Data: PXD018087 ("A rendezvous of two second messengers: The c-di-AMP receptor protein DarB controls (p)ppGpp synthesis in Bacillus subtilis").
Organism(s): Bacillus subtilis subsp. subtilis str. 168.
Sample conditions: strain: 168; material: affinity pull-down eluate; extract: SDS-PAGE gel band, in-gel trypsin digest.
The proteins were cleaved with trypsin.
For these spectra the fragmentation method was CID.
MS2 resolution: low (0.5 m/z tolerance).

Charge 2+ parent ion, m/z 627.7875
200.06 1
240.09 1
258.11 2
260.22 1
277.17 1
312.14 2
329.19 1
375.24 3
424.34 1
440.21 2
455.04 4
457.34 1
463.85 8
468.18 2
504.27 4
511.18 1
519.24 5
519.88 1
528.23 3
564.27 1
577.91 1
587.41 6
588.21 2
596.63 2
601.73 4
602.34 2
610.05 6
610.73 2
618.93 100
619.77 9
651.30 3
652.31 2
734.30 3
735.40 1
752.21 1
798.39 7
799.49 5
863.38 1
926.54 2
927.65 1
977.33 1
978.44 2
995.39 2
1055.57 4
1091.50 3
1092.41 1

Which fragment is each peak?
- y2 +LK, 260.22
- y3 +D, 375.24
- y4 +E, 504.27
- y5 +M(+15.99), 651.30
- y6 +F, 798.39
- y7 2+ +Q, 463.85
- y8 +E, 1055.57
- y8 2+, 528.23
- b8, 995.39
- y8-H2O 2+, 519.24
- b6-NH3, 734.30
- b8-NH3, 978.44
- b9-NH3, 1091.50
- p-H2O 2+, 618.93
- y5 iso1, 652.31
- b6-NH3 iso1, 735.40
- b9-NH3 iso1, 1092.41

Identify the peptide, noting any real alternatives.
QAEQFM(+15.99)EDLK
Est. probability: 0.99

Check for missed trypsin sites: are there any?
Missed cleavages: none.